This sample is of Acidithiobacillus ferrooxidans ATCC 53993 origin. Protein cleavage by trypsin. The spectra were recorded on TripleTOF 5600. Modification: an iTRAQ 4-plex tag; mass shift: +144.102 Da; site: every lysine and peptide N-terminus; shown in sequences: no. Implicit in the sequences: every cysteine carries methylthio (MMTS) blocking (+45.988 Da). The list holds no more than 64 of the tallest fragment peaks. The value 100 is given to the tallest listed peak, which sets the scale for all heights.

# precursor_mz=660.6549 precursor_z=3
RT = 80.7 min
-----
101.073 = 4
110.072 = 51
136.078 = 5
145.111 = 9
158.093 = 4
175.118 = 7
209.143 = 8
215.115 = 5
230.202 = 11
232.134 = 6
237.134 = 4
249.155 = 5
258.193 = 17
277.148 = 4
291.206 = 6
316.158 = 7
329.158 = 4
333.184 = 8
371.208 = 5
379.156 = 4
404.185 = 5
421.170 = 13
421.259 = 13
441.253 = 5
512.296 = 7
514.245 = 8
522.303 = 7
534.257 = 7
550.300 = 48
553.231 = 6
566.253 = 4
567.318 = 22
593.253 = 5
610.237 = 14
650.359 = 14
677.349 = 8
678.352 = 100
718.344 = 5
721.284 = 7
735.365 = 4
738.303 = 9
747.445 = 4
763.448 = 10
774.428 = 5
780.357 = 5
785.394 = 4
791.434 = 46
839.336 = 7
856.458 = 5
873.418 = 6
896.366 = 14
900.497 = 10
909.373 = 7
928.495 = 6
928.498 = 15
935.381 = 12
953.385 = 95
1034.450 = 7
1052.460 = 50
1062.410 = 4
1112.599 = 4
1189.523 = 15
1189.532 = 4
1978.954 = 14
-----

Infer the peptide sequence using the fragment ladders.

At charge 3+, a precursor m/z of 660.6549 gives a neutral mass of 1978.943 Da.

The y series is read from the C-terminus and starts from water plus a proton (19.018):
y1 175.118: +156.100 = R
y3 333.184: +158.066 = tentatively A + S, or G + T, order unknown
y5 553.231: +220.047 = tentatively A + C(+45.99), order unknown
y6 610.237: +57.006 = G
y7 738.303: +128.066 = Q
y8 839.336: +101.033 = T
y9 896.366: +57.030 = G
y10 953.385: +57.019 = G
y11 1052.460: +99.075 = V
y12 1189.523: +137.063 = H
Remaining mass between the last y ion and MH+: 790.43 = a gap (residues unknown)

b series (read from the N-terminus; start 1.007, a proton):
b1 258.193: +257.186 = L/I with the terminal +144.10
b2 421.259: +163.066 = Y
b3 550.300: +129.041 = E
b4 678.352: +128.052 = Q
b5 791.434: +113.082 = L/I
b6 928.498: +137.064 = H

That gives LYEQLHVGGTQG<gap 220.047><gap 158.066>R; these steps do not settle the rest. Mass does not tell L from I, so L stands for either.

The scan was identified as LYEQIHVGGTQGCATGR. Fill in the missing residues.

220.047: C[Methylthio]A, 220.034 by calculation
158.066: TG, 158.069 by calculation
Total: 1978.948 Da calculated, 1978.943 Da from the precursor.

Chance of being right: 99%
Ion assignments: 175.118: y1 | 333.184: y3 | 553.231: y5 | 610.237: y6 | 738.303: y7 | 839.336: y8 | 896.366: y9 | 953.385: y10 | 1052.460: y11 | 1189.523: y12 | 780.357: y15^2 | 258.193: b1 | 421.259: b2 | 550.300: b3 | 678.352: b4 | 791.434: b5 | 928.498: b6 | 158.093: y1-NH3 | 215.115: y2-NH3 | 316.158: y3-NH3 | 721.284: y7-NH3 | 935.381: y10-H2O | 1034.450: y11-H2O | 774.428: b5-NH3 | 677.349: b11-NH3^2 | 230.202: a1 | 522.303: a3 | 650.359: a4 | 763.448: a5 | 237.134: HV internal | 421.170: YEQ internal | 534.257: YEQI internal | 110.072: immonium H | 136.078: immonium Y